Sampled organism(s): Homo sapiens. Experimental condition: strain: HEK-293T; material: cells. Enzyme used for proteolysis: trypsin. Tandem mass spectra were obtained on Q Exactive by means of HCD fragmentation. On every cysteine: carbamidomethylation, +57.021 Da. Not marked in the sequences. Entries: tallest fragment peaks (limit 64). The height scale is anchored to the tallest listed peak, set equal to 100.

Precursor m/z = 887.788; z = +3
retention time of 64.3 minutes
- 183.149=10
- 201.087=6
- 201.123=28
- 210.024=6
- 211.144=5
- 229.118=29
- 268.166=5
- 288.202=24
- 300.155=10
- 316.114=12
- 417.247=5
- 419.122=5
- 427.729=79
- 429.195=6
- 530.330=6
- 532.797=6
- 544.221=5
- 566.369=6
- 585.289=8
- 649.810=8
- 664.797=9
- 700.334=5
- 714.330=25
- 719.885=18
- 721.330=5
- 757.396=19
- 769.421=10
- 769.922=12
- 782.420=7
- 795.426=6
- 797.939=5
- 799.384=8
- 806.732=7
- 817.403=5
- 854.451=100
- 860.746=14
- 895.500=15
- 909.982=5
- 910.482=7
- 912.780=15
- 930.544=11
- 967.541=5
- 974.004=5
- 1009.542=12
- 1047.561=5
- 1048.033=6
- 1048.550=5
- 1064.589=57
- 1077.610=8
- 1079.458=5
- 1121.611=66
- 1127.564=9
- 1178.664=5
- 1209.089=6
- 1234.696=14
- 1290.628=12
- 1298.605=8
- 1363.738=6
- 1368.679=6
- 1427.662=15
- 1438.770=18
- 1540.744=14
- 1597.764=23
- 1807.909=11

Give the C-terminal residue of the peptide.
R = arginine.

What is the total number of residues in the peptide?
23 residues.

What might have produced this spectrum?
VPRDLSNINCEELGPLPPGWEIR
Conf.: very high

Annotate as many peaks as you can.
288.202,y2
417.247,y3
757.396,y6
854.451,y7
427.729,y7^2
967.541,y8
1064.589,y9
532.797,y9^2
1121.611,y10
1234.696,y11
1363.738,y12
782.420,b7
895.500,b8
1009.542,b9
585.289,b10^2
1298.605,b11
649.810,b11^2
1427.662,b12
714.330,b12^2
1540.744,b13
1597.764,b14
799.384,b14^2
1807.909,b16
1047.561,y9-NH3
183.149,internal-PL-CO
201.123,internal-LS
211.144,internal-PL
229.118,internal-DL
268.166,internal-LGP
300.155,internal-ELG
419.122,internal-CEE
429.195,internal-EELG

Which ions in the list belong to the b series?
b7, b8, b9, b10, b11, b12, b13, b14 and b16.